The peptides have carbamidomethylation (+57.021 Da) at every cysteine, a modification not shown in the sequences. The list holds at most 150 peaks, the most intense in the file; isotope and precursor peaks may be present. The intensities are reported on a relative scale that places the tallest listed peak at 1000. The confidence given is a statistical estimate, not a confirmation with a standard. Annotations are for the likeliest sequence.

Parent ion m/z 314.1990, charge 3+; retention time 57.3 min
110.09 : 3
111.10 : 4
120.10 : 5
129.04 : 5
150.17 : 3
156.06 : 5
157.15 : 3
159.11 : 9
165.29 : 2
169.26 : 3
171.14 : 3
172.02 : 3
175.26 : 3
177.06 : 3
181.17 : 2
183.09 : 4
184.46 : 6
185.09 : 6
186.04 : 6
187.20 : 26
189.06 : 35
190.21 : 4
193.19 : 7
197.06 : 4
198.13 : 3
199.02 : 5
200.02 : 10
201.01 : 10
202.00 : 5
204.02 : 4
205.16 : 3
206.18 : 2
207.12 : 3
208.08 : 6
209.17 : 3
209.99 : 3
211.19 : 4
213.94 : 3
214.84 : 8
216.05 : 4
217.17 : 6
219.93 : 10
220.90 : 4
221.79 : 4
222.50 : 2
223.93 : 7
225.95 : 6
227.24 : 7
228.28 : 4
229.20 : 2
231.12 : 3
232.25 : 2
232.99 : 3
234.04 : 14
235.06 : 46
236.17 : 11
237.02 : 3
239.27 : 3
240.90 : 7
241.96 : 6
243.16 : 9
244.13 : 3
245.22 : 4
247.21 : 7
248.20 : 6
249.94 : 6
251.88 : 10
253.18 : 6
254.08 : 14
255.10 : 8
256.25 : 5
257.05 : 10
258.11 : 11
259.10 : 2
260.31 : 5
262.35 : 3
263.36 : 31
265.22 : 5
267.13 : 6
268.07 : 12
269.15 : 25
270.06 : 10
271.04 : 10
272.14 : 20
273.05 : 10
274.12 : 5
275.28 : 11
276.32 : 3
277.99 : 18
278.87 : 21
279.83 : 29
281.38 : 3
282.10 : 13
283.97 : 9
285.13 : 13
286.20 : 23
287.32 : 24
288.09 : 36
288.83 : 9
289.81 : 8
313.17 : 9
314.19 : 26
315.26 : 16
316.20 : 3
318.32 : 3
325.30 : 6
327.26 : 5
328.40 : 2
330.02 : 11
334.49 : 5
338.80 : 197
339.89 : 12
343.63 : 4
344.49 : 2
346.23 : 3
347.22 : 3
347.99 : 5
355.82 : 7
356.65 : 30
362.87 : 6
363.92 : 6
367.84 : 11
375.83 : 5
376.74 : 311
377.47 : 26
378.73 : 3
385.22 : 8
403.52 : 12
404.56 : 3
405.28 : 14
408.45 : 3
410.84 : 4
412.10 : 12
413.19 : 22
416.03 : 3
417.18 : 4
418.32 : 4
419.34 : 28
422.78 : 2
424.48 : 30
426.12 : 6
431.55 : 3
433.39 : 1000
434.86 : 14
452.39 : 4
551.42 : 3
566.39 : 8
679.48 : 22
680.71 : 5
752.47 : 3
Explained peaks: y2 = 189.06, y3 = 288.09, y8^2 = 413.19, b2 = 187.20, b5^2 = 278.87, b7^2 = 376.74, b8^2 = 433.39, b8-H2O^2 = 424.48, a3 = 287.32
Top hit: DAKKLPVIG (almost certain)
Modified residues: none
Elemental formula: C43H77N11O12
Error: -0.2 ppm
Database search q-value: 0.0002
From protein: Extragenic suppressor of kinetochore protein 1 (ekc1, O74511)
Residues: 505-513
Protein's organism: Schizosaccharomyces pombe
Order not fixed by the main ion series: K3-L5

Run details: Sample origin: Schizosaccharomyces pombe OY26. The proteins had been digested by Asp-N. Note that the data were acquired on LTQ Orbitrap Elite with CID fragmentation. The fragment scans are low resolution (about ±0.5 m/z).